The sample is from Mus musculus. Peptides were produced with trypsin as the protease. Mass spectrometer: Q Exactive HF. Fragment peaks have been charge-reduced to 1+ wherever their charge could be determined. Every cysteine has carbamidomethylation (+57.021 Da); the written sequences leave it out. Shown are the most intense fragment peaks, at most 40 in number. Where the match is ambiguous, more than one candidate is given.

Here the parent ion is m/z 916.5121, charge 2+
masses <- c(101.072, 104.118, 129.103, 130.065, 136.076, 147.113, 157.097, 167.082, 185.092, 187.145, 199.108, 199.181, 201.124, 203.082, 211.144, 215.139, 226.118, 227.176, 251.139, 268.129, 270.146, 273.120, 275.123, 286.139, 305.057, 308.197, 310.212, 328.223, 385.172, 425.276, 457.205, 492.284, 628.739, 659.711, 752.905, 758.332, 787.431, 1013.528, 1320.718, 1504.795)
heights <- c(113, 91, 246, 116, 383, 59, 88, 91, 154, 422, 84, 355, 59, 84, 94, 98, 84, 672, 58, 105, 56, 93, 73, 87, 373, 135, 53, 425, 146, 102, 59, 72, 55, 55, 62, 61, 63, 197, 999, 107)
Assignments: 787.431 (y7); 1013.528 (y9 +PE); 1320.718 (y12 +PPL); 1504.795 (y14 +PS); 752.905 (y14 2+); 227.176 (b2 +LL); 328.223 (b3 +T); 425.276 (b4 +P); 310.212 (b3-H2O); 199.181 (a2); 157.097 (internal-PS-CO); 167.082 (internal-PS-H2O); 185.092 (internal-PS); 187.145 (internal-LT-CO); 199.108 (internal-TP); 201.124 (internal-VT); 211.144 (internal-PL); 215.139 (internal-LT); 268.129 (internal-TPS-H2O); 286.139 (internal-TPS); 308.197 (internal-PPL); 492.284 (internal-PSPPL)
Possible peptides:
  LLTPSPPLPEPERVVTS, probability 85%
  another sequence or form, probability 15%
Calculated mass: 1831.0091 Da | Backbone bonds with an ion: 6 of 16 | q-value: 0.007 | From protein: Proline-rich protein 11 (Prr11, Q8BHE0) | Protein positions: 31-47 | Organism: Mus musculus | Neutral mass: 1831.010 Da | Order taken from the database: P6-L8, P9-E10, P11-S17